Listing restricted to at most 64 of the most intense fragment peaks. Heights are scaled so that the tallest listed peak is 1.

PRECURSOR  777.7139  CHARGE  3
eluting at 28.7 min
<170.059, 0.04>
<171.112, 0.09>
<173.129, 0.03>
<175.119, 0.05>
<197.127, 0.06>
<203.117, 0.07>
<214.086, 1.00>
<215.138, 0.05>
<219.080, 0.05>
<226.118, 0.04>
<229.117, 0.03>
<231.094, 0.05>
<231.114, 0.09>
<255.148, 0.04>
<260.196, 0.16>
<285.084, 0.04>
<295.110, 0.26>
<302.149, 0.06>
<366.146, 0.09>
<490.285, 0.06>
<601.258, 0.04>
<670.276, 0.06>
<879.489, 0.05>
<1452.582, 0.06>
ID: FM(+15.99)AVEWDKETAQEFITEIK (confidence 90%)
PTMs: oxidation on M2
Theoretical neutral mass: 2330.1141 Da
Mass error: +2.5 ppm
Share of listed intensity explained: 28%
Bonds covered: 4 of 18
Order not shown by the fragments: F1-M2, V4-I15, T16-E17, I18-K19
Identified fragments: 260.196 = y2, 490.285 = y4, 295.110 = b2, 366.146 = b3, 231.114 = b2-CH4SO, 302.149 = b3-CH4SO

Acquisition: Digestion protease: trypsin. MS/MS fragmentation: HCD.